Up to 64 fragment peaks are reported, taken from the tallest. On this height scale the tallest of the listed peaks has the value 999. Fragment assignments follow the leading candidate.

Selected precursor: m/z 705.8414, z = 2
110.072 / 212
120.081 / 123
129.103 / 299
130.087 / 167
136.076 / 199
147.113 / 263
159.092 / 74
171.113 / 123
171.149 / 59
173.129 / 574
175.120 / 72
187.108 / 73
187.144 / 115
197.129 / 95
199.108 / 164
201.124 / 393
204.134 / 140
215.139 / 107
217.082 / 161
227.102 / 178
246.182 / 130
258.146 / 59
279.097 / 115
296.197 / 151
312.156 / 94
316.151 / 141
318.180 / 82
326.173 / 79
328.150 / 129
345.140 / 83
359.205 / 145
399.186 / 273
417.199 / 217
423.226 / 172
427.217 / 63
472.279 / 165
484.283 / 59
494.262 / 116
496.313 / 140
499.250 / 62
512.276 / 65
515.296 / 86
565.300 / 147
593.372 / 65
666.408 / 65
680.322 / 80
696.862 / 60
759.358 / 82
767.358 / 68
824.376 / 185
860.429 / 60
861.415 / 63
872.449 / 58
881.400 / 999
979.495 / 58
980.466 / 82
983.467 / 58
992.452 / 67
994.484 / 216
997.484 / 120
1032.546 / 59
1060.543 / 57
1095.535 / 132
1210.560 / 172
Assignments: 147.113 = y1, 423.226 = y3, 494.262 = y4, 565.300 = y5, 680.322 = y6, 767.358 = y7, 824.376 = y8, 881.400 = y9, 994.484 = y10, 1095.535 = y11, 1210.560 = y12, 201.124 = b2, 316.151 = b3, 417.199 = b4, 129.103 = y1-H2O, 130.087 = y1-NH3, 258.146 = y2-H2O, 399.186 = b4-H2O, 512.276 = b5-H2O, 173.129 = a2, 171.113 = internal-IG, 187.144 = internal-TI-CO, 197.129 = internal-TI-H2O, 215.139 = internal-TI, 217.082 = internal-DT, 345.140 = internal-SDAA, 120.081 = imm F
Peptide: SLDTIGGSDAAFEK
Reliability: 0.99
PTMs: none
Chemical formula: C60H95N15O24
Explained intensity: 60%
Bonds covered: 11 of 13
Source protein: DNA-directed RNA polymerase II subunit RPB1 (RPO21, P04050)
Location: 882-895
Protein's organism: Saccharomyces cerevisiae
Residues whose order the peaks leave open: S1-L2, F12-E13

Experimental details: Organism: Saccharomyces cerevisiae. Sample conditions: material: affinity-purified protein complexes from cell lysate; medium: YPD rich medium; time: grown to OD600 1.0; extract: anti-FLAG or IgG bead affinity purification, on-bead trypsin digest. Peptides were produced with trypsin as the protease. How were the spectra acquired? On Q Exactive HF, using HCD.